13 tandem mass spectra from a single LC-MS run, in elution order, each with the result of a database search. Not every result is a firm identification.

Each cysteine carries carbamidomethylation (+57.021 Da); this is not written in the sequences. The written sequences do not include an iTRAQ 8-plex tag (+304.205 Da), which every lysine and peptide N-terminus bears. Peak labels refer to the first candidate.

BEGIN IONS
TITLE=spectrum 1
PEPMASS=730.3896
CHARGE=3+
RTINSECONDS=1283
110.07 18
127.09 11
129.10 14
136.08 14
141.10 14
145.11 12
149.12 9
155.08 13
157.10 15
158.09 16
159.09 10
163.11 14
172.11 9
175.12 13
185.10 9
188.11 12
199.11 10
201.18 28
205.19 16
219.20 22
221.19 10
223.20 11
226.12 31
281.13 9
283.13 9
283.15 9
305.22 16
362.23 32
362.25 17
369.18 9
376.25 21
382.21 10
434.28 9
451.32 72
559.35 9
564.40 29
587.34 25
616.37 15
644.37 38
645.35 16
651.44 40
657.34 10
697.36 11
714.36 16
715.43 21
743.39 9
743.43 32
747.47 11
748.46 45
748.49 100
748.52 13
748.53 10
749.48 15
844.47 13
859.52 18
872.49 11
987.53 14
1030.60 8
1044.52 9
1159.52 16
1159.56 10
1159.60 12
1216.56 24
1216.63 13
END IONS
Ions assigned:
y_1	451.32
y_2	564.40
y_3	651.44
y_4	748.49
y_7	1030.60
b_1	362.23
b_3	587.34
b_4	644.37
b_5	743.43
b_6	872.49
b_8	1044.52
b_9	1159.56
b_10	1216.56
y_5-NH3	859.52
a_3	559.35
Possible sequences:
- GPQGVEDGDGPQPSLK: secure
Species: Felis catus
Precursor neutral mass: 2188.147 Da

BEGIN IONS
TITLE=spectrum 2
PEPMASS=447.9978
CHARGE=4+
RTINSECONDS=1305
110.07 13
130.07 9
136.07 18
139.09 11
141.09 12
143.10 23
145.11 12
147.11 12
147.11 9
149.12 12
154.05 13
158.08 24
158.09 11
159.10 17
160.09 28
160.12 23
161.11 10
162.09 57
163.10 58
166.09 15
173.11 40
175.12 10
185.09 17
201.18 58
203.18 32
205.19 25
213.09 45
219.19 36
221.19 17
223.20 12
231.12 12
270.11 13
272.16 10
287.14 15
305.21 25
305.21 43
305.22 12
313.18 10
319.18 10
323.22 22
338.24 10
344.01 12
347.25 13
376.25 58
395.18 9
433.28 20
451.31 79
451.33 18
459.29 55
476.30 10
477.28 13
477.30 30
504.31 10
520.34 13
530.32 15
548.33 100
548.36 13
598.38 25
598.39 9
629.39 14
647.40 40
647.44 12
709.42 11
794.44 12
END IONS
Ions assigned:
y_1	451.31
y_2	598.39
b_1	376.25
b_2	477.30
b_3	548.33
b_4	647.40
b_5	794.44
y_3-NH3	709.42
b_2-H2O	459.29
b_3-H2O	530.32
b_4-H2O	629.39
a_3	520.34
int(PDG)	270.11
whole tag	305.21
Possible sequences:
- ATAVM[+15.9949]PDGQFK: secure
Species: Felis catus
Precursor neutral mass: 1787.962 Da

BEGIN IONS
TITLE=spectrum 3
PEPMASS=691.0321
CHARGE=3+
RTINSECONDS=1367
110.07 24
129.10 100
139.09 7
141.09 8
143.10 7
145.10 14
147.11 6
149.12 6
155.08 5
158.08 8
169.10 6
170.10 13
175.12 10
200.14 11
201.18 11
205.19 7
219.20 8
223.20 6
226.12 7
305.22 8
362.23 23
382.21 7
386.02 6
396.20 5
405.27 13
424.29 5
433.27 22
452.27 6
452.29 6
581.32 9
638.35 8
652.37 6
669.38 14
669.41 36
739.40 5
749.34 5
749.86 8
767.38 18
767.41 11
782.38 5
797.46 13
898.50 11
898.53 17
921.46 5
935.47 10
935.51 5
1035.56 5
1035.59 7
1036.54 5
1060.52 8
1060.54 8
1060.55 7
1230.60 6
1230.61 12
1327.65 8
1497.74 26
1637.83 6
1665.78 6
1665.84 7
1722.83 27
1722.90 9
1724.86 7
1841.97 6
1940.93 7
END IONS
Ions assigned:
y_1	175.12
y_6	669.41
y_7	797.46
y_8	898.50
y_9	1035.56
b_1	452.29
b_2	581.32
b_3	638.35
b_4	767.38
b_6	935.47
b_7	1036.54
y_6-NH3	652.37
b_13-H2O	1637.83
a_1	424.29
imm(H)	110.07
Possible sequences:
- FEGEPATHTQPGVQLR: secure
Species: Felis catus
Precursor neutral mass: 2070.074 Da

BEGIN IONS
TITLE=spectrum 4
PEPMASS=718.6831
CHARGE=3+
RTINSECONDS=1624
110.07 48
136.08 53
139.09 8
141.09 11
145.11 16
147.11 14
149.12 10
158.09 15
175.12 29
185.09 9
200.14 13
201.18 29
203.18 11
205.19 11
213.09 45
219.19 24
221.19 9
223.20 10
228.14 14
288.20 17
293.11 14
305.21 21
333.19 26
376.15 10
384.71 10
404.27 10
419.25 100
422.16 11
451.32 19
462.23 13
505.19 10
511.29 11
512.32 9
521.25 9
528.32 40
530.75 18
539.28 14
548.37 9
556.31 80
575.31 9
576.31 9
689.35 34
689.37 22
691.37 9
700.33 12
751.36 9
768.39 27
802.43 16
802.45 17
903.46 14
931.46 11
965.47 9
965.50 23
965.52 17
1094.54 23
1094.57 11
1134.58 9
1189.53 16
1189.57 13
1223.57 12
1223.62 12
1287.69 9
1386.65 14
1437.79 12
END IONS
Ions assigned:
y_1	175.12
y_3	333.19
y_4	462.23
y_5	575.31
y_6	689.35
y_7	802.45
y_8	965.50
y_9	1094.54
y_10	1223.57
y_11	1386.65
y_12 2+	751.36
b_1	419.25
b_2	556.31
b_4	768.39
b_5	931.46
b_6 2+	530.75
b_7	1189.53
y_1-NH3	158.09
b_2-NH3	539.28
a_2	528.32
a_5	903.46
int(PD-CO)	185.09
int(IN-CO)	200.14
int(PD)	213.09
int(IN)	228.14
int(YE)	293.11
int(PDY)	376.15
int(PDYE)	505.19
imm(H)	110.07
imm(Y)	136.08
whole tag	305.21
Possible sequences:
- NHPDYEEYINLEGTR: secure
Species: Felis catus
Precursor neutral mass: 2153.027 Da

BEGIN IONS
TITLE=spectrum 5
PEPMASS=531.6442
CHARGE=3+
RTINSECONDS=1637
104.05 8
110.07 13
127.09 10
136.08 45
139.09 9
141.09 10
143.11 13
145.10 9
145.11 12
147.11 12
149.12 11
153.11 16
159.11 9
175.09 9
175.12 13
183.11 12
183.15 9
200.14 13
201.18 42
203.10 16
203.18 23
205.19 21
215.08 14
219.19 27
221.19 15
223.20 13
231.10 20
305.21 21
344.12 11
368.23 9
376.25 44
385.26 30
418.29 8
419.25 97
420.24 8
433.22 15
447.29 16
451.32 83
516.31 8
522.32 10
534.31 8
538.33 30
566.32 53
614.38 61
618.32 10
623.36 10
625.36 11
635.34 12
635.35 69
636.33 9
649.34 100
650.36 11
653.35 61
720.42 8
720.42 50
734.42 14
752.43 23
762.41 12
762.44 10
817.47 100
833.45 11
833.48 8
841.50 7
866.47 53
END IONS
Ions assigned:
y_1	451.32
y_2	614.38
y_4	841.50
b_1	419.25
b_2	566.32
b_3	653.35
b_4	752.43
b_5	866.47
b_3-H2O	635.35
b_3-NH3	636.33
a_2	538.33
a_3	625.36
imm(Y)	136.08
whole tag	305.21
Possible sequences:
- NFSVNLYK: secure
Species: Felis catus
Precursor neutral mass: 1591.911 Da

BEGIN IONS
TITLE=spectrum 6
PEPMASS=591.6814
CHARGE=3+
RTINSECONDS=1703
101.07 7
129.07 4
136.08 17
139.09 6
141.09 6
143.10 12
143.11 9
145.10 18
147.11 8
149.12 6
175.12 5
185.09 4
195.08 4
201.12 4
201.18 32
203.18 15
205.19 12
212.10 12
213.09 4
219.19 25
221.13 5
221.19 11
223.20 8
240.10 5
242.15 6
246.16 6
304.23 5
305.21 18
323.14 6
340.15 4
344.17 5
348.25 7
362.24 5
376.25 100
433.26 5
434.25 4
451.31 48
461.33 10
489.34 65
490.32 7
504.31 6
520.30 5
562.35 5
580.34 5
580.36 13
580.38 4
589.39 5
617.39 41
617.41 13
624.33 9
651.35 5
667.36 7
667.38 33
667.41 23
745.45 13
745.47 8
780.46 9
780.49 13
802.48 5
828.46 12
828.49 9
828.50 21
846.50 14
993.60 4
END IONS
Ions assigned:
y_1	451.31
y_2	580.36
y_3	667.38
y_4	780.46
b_1	376.25
b_2	489.34
b_3	617.39
b_4	745.45
b_5	846.50
y_2-H2O	562.35
b_5-H2O	828.49
a_1	348.25
a_2	461.33
a_3	589.39
int(LS)	201.12
int(LQ)	242.15
imm(Q)	101.07
whole tag	305.21
Possible sequences:
- ALQQTFLSEK: secure
Species: Felis catus
Precursor neutral mass: 1772.022 Da

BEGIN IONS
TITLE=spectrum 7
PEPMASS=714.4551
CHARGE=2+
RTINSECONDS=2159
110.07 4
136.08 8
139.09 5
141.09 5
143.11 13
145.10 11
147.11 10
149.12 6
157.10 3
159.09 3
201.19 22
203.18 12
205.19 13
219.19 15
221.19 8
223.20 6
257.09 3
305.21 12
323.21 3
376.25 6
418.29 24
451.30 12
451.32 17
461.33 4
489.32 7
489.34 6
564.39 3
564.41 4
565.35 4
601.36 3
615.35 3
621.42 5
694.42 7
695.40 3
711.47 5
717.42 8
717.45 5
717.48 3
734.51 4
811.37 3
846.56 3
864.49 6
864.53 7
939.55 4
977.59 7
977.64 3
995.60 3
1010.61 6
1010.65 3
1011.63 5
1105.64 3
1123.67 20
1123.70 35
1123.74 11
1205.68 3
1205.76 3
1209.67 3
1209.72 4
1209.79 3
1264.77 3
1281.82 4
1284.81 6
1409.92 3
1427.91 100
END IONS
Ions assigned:
y_1	451.32
y_2	564.41
y_3	621.42
y_4	734.51
y_6	1010.61
b_1	418.29
b_3	694.42
b_5	864.53
b_6	977.59
y_4-NH3	717.48
precursor	1427.91
Possible sequences:
- IFELGLK: favoured
Precursor neutral mass: 1426.896 Da

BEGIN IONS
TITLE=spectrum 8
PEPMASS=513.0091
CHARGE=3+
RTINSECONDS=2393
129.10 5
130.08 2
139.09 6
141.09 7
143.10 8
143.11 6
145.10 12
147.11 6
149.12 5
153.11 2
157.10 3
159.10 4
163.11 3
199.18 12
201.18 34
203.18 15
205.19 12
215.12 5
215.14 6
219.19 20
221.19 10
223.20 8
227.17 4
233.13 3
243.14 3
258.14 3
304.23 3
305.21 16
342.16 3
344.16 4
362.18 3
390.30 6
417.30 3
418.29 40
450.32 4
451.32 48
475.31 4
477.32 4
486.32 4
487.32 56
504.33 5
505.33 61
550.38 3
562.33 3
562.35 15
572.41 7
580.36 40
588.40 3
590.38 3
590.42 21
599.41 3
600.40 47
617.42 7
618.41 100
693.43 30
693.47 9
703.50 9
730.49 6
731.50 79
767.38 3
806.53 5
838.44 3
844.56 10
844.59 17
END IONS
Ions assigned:
y_1	451.32
y_2	580.36
y_3	693.43
y_4	806.53
b_1	418.29
b_2	505.33
b_3	618.41
b_4	731.50
b_5	844.59
y_2-H2O	562.35
b_2-H2O	487.32
b_3-H2O	600.40
a_1	390.30
a_2	477.32
a_3	590.42
a_4	703.50
int(LL-CO)	199.18
int(LE-CO)	215.14
int(LL)	227.17
int(LE)	243.14
whole tag	305.21
Possible sequences:
- LSLLLLEK: secure
Species: Felis catus
Precursor neutral mass: 1536.005 Da

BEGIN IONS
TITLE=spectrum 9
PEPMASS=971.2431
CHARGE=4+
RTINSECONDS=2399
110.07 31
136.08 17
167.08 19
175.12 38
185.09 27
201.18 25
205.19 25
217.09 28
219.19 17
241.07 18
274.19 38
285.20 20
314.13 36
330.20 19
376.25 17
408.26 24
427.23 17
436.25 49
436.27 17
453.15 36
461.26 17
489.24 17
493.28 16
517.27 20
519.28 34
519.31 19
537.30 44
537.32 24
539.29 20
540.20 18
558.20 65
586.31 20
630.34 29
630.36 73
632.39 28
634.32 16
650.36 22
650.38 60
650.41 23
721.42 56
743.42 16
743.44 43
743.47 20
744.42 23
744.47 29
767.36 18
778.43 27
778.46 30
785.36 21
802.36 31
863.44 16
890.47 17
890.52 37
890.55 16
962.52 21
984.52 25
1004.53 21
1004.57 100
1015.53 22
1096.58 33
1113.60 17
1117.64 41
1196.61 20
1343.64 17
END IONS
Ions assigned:
y_1	175.12
y_2	274.19
y_4	517.27
y_5	630.36
y_6	743.44
y_7	890.52
y_8	1004.57
y_9	1117.64
b_1	436.25
b_2	537.30
b_3	650.38
b_4	721.42
b_5	778.43
b_9	1196.61
b_2-H2O	519.28
b_3-H2O	632.39
b_7-H2O	962.52
a_1	408.26
int(PS-H2O)	167.08
int(PS)	185.09
int(PSEED)	558.20
imm(H)	110.07
Possible sequences:
- MTIAGTTDTPTDITHHPIPSEEDINFILNEVR: probable
Species: Felis catus
Precursor neutral mass: 3880.943 Da

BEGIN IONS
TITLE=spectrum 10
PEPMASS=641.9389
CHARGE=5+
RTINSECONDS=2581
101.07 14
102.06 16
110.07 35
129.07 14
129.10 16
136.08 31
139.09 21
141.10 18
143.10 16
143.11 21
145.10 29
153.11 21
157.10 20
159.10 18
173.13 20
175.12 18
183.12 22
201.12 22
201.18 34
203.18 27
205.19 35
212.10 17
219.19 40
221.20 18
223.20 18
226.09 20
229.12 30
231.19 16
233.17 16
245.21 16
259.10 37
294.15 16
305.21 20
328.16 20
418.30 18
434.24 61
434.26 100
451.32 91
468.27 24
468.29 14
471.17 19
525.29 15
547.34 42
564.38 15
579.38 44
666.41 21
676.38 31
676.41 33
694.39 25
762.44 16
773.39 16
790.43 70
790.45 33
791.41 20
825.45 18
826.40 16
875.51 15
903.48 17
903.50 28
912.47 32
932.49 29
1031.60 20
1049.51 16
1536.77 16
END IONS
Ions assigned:
y_1	451.32
y_3	579.38
y_4	694.39
y_5	825.45
y_6	912.47
b_1	434.26
b_2	547.34
b_3	676.38
b_4	790.43
b_5	903.50
b_4-NH3	773.39
a_5	875.51
int(QAQ)	328.16
imm(E)	102.06
imm(H)	110.07
Possible sequences:
- ELENLQQTVEELQAQVHSMDGAK: probable
Species: Felis catus
Precursor neutral mass: 3204.658 Da

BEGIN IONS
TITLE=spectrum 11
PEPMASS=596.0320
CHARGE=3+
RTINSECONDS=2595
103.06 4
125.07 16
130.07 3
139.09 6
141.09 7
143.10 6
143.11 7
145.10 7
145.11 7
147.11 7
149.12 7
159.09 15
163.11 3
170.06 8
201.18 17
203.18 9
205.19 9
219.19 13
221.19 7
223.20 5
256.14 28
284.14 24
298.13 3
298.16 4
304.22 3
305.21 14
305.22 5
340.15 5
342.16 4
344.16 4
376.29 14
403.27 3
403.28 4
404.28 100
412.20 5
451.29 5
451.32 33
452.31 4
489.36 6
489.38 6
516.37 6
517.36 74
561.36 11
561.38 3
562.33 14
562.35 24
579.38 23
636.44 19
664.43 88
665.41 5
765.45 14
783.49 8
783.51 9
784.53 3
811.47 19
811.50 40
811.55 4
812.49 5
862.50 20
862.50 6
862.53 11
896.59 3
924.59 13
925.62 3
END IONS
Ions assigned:
y_1	451.32
y_2	579.38
y_3	765.45
y_4	862.50
b_1	404.28
b_2	517.36
b_3	664.43
b_4	811.50
b_5	924.59
y_2-H2O	561.36
y_2-NH3	562.35
a_1	376.29
a_3	636.44
a_4	783.51
a_5	896.59
int(PW-CO)	256.14
int(PW)	284.14
imm(W)	159.09
Possible sequences:
- VIFFLPWQK: secure
Species: Felis catus
Precursor neutral mass: 1785.074 Da

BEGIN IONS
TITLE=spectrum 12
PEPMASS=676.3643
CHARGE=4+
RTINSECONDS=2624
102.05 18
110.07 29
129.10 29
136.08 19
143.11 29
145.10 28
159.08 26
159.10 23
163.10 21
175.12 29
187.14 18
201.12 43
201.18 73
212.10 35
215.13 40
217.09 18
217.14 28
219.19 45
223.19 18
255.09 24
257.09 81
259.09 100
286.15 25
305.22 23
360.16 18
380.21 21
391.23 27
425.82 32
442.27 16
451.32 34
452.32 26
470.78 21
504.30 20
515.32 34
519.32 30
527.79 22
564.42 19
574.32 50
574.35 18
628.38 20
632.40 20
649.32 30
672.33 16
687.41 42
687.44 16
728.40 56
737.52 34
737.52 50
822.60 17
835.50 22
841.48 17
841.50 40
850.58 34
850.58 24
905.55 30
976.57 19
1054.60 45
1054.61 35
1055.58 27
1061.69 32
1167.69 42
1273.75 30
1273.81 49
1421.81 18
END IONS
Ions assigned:
y_1	175.12
y_5	574.32
y_6	687.41
y_9	976.57
b_1	442.27
b_4	728.40
b_5	841.48
b_6 2+	470.78
b_7	1054.60
b_8	1167.69
y_2-NH3	286.15
imm(E)	102.05
imm(H)	110.07
Possible sequences:
- HSAQIVNLVSEDEAAFLASLQR: probable
Species: Felis catus
Precursor neutral mass: 2701.428 Da

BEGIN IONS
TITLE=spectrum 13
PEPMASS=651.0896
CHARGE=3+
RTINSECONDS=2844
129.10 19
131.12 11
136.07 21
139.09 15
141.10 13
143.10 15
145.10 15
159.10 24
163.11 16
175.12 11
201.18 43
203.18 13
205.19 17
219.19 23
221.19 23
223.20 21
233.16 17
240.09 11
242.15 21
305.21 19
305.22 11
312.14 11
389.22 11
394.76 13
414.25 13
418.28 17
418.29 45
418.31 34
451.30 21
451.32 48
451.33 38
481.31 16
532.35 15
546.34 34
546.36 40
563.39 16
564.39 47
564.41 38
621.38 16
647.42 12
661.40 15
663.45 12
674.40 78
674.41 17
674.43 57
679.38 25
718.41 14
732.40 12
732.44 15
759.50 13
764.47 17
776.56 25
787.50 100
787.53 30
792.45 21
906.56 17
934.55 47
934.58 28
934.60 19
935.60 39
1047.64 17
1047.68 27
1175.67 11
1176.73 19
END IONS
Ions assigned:
y_1	451.32
y_2	564.41
y_4	776.56
b_1	418.29
b_2	546.36
b_3	674.41
b_4	787.50
b_5	934.58
b_6	1047.64
a_4	759.50
Possible sequences:
- LQQLFIQLVLK: secure
Species: Felis catus
Precursor neutral mass: 1950.247 Da

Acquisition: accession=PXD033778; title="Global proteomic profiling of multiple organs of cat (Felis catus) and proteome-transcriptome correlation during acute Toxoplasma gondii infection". The sample analysed here came from Felis catus. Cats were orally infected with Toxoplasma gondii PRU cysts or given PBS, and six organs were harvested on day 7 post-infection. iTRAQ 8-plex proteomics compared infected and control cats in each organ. Experimental condition: time: 7 days post-infection. For digestion, trypsin was used. Run on TripleTOF 5600.